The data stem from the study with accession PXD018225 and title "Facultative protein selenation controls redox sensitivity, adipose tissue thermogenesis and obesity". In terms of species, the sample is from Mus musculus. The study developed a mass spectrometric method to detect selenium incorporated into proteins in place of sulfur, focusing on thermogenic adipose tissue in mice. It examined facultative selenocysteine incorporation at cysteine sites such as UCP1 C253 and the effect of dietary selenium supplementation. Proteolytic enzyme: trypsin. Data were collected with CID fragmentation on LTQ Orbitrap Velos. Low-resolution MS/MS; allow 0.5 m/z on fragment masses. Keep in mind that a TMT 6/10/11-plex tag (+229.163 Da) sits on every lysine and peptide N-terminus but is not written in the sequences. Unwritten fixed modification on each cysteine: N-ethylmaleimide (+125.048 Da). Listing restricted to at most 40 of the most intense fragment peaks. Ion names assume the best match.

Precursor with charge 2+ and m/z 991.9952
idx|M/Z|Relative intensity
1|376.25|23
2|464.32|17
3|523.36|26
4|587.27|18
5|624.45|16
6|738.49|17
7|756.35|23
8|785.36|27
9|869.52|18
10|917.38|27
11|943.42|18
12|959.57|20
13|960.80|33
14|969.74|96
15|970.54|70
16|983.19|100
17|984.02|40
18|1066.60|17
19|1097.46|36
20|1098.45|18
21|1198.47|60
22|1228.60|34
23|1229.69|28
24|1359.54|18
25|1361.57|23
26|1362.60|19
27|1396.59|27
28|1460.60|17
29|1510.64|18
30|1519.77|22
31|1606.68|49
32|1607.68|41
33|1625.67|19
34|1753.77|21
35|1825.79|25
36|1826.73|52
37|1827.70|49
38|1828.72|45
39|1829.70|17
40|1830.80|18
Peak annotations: 376.25 -> y1; 523.36 -> y2; 624.45 -> y3; 738.49 -> y4; 869.52 -> y5; 1097.46 -> y6; 1198.47 -> y7; 1361.57 -> y8; 1519.77 -> y10; 1606.68 -> y11; 464.32 -> b2; 785.36 -> b5; 1359.54 -> b9; 1460.60 -> b10; 983.19 -> prec-H2O++; 1098.45 -> y6 isotope; 1362.60 -> y8 isotope
Suggested sequence: FSGTYTCMNTFK
Confidence in the match: near certain
Alternative assignments: n/a
Mods: only the fixed ones
Chemical formula: C84[13C]8H137N17[15N]2O25S2
Theoretical neutral mass: 1981.9684 Da
Error: +3.8 ppm
Cleavages seen: 10 of 11
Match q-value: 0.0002
Order taken from the database: G3-T4